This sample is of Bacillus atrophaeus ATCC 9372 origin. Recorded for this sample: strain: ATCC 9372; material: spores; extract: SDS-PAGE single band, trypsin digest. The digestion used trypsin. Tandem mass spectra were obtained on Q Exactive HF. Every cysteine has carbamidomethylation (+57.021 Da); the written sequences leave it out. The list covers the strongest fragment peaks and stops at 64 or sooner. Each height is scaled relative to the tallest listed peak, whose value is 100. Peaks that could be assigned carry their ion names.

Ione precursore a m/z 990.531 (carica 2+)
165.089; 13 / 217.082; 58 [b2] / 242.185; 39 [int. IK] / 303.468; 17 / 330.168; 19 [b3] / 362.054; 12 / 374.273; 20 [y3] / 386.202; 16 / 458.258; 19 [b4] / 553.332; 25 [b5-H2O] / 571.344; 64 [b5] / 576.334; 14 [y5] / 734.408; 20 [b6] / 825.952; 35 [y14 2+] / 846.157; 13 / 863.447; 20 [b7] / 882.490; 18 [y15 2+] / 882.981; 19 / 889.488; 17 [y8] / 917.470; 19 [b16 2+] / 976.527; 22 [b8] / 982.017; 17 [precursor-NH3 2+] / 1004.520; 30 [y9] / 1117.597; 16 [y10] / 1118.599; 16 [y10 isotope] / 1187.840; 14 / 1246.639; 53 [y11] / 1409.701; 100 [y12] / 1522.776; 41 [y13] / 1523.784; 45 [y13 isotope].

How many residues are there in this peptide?
It has 17 residues.

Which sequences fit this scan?
SEIKLYEIDAELSDKVK [99%]